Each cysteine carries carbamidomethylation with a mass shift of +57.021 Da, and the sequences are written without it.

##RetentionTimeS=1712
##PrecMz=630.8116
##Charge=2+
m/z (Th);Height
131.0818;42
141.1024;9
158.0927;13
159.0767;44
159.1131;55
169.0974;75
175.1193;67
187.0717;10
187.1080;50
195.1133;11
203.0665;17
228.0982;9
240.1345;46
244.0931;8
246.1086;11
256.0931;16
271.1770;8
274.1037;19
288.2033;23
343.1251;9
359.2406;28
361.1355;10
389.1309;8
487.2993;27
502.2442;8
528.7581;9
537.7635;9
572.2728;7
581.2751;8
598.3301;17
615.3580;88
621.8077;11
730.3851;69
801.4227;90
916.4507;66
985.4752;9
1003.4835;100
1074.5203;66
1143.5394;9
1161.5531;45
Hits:
1) VSASDADQQALR 99%
Molecular formula: C50H85N17O21; Calculated monoisotopic mass: 1259.6106 Da; Share of listed intensity explained: 98%; Bonds covered: 11 of 11; Protein's organism: Homo sapiens
Fragment annotation:
| m/z | ion |
|---|---|
| 131.0818 | internal SA-CO |
| 158.0927 | y1-NH3 |
| 159.0767 | internal SA |
| 159.1131 | a2 |
| 169.0974 | b2-H2O |
| 175.1193 | y1 |
| 187.0717 | internal DA |
| 187.1080 | b2 |
| 203.0665 | internal SD |
| 228.0982 | internal SAS-H2O |
| 240.1345 | b3-H2O |
| 244.0931 | internal DQ |
| 246.1086 | internal SAS |
| 256.0931 | internal ASD-H2O |
| 271.1770 | y2-NH3 |
| 274.1037 | internal ASD |
| 288.2033 | y2 |
| 359.2406 | y3 |
| 361.1355 | internal SASD |
| 389.1309 | internal SDAD |
| 487.2993 | y4 |
| 502.2442 | y9++ |
| 528.7581 | y10-H2O++ |
| 537.7635 | y10++ |
| 572.2728 | y11-H2O++ |
| 581.2751 | y11++ |
| 598.3301 | y5-NH3 |
| 615.3580 | y5 |
| 621.8077 | prec-H2O++ |
| 730.3851 | y6 |
| 801.4227 | y7 |
| 916.4507 | y8 |
| 985.4752 | y9-H2O |
| 1003.4835 | y9 |
| 1074.5203 | y10 |
| 1143.5394 | y11-H2O |
| 1161.5531 | y11 |

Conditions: Species sampled: Homo sapiens. Recorded for this sample: material: plasma; extract: strong anion exchange eluate, 1.6 M NaCl, chondroitinase ABC; method: Q Exactive, HCD. Fragmentation: HCD.